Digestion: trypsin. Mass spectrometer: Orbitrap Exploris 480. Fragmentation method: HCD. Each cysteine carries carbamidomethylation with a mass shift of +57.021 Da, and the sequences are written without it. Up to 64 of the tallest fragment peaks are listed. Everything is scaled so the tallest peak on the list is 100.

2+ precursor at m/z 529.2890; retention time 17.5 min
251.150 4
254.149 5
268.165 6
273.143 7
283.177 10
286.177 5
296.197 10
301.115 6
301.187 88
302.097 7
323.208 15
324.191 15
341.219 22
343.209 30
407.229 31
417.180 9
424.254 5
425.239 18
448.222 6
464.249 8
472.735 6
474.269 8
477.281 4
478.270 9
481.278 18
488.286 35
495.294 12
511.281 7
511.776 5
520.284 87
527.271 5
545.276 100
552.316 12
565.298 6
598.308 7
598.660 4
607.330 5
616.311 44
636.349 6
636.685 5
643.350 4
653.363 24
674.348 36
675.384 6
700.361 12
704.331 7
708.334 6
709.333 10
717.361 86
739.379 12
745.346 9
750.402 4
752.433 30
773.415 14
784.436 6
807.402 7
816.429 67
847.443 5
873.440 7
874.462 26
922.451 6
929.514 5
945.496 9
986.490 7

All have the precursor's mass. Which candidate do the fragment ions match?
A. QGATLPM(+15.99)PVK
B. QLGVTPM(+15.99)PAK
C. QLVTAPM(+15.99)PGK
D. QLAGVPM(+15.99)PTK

C - QLVTAPM(+15.99)PGK.

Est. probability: 0.99
Marked peaks:
  545.276 y5
  301.187 y3
  520.284 precursor-H2O(2+)
  717.361 y7
  816.429 y8
  616.311 y6
  752.433 y8-CH4SO
  653.363 y7-CH4SO
  341.219 b3
  425.239 b4-NH3
  481.278 y5-CH4SO
  323.208 b3-H2O
  324.191 b3-NH3
  495.294 b5-H2O
  739.379 b7-H2O
  552.316 y6-CH4SO
  283.177 y3-H2O
  417.180 internal TAPM(+15.99)
  273.143 y5(2+)
  448.222 y4
  424.254 b4-H2O
  929.514 y9
Apparently also in the isolation window: DADANLLKEGTDPAR (3+, m/z 529.26): b3 302.097, y3 343.209, y7 745.346, y8 873.440